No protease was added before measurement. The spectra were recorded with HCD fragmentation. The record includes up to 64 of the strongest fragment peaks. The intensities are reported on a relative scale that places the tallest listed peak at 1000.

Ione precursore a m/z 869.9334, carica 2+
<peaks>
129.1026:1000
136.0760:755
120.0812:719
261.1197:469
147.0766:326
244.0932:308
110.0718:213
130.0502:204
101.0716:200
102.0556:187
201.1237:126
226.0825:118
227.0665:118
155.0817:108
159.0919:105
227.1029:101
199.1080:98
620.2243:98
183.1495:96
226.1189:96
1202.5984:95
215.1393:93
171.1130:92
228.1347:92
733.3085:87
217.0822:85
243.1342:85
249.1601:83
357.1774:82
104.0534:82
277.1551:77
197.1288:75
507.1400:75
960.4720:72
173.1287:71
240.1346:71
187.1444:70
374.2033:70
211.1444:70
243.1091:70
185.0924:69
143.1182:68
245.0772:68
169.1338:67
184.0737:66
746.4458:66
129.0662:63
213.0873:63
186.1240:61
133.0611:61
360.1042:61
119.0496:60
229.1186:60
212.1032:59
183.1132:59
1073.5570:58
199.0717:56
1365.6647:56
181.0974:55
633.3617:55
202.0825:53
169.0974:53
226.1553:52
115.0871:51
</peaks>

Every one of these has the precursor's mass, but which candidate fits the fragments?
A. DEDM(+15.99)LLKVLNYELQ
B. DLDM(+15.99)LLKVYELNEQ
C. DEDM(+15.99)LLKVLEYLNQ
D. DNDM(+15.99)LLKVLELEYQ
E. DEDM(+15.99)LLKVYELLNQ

Option C.

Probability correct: 99%
Explained peaks:
y1	147.0766
y2	261.1197
y3	374.2033
b2	245.0772
b3	360.1042
b4	507.1400
b5	620.2243
b6	733.3085
b8	960.4720
b9	1073.5570
b10	1202.5984
b11	1365.6647
y1-18	129.0662
y1-17	130.0502
y2-18	243.1091
y2-17	244.0932
y3-17	357.1774
b2-18	227.0665
a2	217.0822
imm. Q	101.0716
imm. E	102.0556
imm. M	104.0534
imm. Y	136.0760